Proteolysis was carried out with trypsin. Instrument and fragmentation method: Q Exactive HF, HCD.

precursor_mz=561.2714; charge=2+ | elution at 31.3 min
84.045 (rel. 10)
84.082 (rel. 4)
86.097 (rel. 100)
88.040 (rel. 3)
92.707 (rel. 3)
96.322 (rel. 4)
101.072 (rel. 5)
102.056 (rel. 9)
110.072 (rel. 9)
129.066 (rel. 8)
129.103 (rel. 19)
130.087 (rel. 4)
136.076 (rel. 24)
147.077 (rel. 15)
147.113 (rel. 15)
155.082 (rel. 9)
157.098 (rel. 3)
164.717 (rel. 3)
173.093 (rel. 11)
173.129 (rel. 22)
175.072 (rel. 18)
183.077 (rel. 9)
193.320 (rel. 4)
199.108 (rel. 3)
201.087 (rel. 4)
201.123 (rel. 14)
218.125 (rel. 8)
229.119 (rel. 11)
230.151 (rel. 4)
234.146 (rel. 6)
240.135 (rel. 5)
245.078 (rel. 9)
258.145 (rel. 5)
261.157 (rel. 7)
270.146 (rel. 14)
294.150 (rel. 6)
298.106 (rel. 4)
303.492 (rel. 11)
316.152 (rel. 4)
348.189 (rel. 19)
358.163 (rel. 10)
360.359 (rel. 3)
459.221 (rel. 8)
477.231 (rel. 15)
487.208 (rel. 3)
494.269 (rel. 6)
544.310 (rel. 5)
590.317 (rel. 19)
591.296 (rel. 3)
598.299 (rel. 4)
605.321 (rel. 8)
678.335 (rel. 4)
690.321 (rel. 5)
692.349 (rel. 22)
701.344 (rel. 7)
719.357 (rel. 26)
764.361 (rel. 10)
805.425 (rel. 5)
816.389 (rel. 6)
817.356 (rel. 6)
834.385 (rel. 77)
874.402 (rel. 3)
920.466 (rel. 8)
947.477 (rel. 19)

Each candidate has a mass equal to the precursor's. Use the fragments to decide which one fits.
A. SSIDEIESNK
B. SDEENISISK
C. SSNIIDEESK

The answer is A, SSIDEIESNK.

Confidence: 0.99
Fragment matches:
immonium E-H2O	84.05
immonium K-NH3	84.08
immonium L/I	86.10
immonium D	88.04
immonium E	102.06
y1-H2O	129.10
y1-NH3	130.09
a2	147.08
y1	147.11
internal-SI-CO	173.13
b2	175.07
internal-SI	201.12
internal-ID	229.12
internal-DE	245.08
y2	261.16
b3-H2O	270.15
internal-SID	316.15
y3	348.19
internal-IDE	358.16
y4-H2O	459.22
y4	477.23
internal-DEIE	487.21
y5	590.32
y6-H2O	701.34
y6	719.36
y7-NH3	817.36
y7	834.39
y8	947.48